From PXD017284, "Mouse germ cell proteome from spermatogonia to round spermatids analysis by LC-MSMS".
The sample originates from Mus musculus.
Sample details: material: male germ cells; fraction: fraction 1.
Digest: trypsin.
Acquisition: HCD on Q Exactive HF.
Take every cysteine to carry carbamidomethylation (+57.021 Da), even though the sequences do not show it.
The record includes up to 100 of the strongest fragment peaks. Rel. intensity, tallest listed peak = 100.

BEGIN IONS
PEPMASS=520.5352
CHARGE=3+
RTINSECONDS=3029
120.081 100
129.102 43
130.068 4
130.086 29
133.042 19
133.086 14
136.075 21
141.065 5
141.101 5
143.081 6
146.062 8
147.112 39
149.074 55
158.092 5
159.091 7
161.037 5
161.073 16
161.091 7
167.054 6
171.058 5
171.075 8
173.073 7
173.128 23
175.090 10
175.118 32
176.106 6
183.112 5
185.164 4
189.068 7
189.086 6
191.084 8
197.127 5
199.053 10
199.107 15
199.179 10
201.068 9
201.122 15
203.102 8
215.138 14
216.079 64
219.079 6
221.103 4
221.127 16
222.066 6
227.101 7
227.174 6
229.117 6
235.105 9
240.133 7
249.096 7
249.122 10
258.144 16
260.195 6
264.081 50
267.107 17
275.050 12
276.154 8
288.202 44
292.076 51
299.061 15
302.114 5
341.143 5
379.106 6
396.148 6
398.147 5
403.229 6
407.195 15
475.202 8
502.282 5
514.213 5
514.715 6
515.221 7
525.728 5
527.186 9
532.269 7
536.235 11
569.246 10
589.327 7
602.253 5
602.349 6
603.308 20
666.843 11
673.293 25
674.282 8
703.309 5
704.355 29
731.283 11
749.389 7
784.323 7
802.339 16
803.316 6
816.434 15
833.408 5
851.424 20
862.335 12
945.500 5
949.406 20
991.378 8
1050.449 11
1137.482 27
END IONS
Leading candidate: MCMSTFEHEMEK
Probability: 99%
Mods: only the fixed ones; Calculated mass: 1558.5924 Da; Precursor error: -5.6 ppm; Intensity explained: 40%; Cleavages seen: 10 of 11; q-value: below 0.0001; Protein match: E3 ubiquitin-protein ligase makorin-2 (Mkrn2, Q9ERV1); Position in protein: 215-226; Neutral mass: 1558.584 Da; Residues the ladder does not order: M1-C2
Ions assigned:
120.081,imm(F)
129.102,y_1-H2O
130.068,y_2-NH3++
130.086,y_1-NH3
133.042,imm(C(cam))
147.112,y_1
258.144,y_2-H2O
264.081,a_2
276.154,y_2
292.076,b_2
379.106,internal CMS
396.148,internal EHE
398.147,internal HEM
407.195,y_3
475.202,y_7++
515.221,internal TFEH
525.728,y_8++
527.186,internal EHEM
536.235,y_4
569.246,y_9++
673.293,y_5
784.323,y_6-H2O
802.339,y_6
949.406,y_7
1050.449,y_8
1137.482,y_9
Probably co-isolated: GMFTAEDLR, 2+, precursor 520.24. Ions: y_1 175.118, b_2 189.068, y_2 288.202, y_3 403.229, y_4 532.269, y_5 603.308, y_6 704.355, y_7 851.424